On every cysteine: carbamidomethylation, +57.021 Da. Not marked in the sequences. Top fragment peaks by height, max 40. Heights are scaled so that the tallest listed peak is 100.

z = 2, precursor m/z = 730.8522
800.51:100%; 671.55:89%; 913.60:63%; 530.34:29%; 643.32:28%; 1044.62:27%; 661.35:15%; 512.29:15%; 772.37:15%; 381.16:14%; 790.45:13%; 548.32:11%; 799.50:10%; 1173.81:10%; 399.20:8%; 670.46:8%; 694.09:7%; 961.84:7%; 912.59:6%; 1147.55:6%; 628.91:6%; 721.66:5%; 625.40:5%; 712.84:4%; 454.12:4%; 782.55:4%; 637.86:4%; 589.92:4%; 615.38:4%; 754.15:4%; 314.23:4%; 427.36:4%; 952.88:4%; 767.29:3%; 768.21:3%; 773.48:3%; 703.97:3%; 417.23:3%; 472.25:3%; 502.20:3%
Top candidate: EGTEMIEPFIER[+10.0083] (prob. 99%)
Modifications: a heavy SILAC label on R12; Theoretical neutral mass: 1459.6892 Da; Mass error: +0.4 ppm; Share of listed intensity explained: 79%; Cleavages seen: 8 of 11
What each peak is: y2 at 314.23 | b4-H2O at 399.20 | b4 at 417.23 | y3 at 427.36 | b5-H2O at 530.34 | b5 at 548.32 | y10-H2O++ at 628.91 | y10++ at 637.86 | b6-H2O at 643.32 | b6 at 661.35 | y5 at 671.55 | b7-H2O at 772.37 | b7-H2O M+1 at 773.48 | y6-H2O at 782.55 | b7 at 790.45 | y6 at 800.51 | y7 at 913.60 | y8 at 1044.62 | b10 at 1147.55 | y9 at 1173.81

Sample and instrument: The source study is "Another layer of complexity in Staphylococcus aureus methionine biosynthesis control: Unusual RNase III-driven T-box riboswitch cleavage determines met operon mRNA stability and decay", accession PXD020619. The origin of the sample is Staphylococcus aureus subsp. aureus str. Newman. Proteins were proteolysed with trypsin. Fragment ions were generated by CID. The fragment scans are low resolution (about ±0.5 m/z).